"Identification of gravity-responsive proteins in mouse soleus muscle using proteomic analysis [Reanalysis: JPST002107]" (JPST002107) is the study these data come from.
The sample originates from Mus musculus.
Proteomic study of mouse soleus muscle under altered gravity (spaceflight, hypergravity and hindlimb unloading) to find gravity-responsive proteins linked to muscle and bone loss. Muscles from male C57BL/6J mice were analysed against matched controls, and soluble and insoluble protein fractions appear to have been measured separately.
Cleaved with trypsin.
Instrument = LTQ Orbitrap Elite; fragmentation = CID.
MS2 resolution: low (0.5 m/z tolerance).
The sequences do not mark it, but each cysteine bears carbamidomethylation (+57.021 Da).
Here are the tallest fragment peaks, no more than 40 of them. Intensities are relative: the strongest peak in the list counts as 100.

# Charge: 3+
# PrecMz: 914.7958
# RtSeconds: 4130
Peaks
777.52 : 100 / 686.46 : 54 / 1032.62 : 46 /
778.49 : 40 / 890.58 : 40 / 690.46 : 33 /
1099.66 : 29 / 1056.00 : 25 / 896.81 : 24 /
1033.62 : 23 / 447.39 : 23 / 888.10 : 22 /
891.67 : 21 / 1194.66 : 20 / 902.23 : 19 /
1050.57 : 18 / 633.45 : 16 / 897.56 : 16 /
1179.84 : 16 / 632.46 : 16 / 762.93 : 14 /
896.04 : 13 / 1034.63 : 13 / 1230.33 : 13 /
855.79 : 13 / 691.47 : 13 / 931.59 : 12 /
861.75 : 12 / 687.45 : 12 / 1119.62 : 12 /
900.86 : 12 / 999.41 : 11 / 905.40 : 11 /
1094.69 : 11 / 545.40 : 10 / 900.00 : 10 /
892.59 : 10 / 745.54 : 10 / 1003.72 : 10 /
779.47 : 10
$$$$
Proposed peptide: EIFIQNDCDTFENLLISKGTEKK
Probability correct: 0.90
Next best: none found
Formula: C120H192N30O41S | Monoisotopic mass: 2741.3582 Da | Precursor mass error: +2.7 ppm | Bond coverage: 6 of 22 | Observed mass: 2741.366 Da
Explained peaks:
y7 777.52
y7 M+1 778.49
y8 890.58
y6 690.46
y10-NH3 1099.66
y8 M+1 891.67
y6 M+1 691.47
b19++ 1119.62
y17++ 999.41
y5-NH3 545.40
y9 1003.72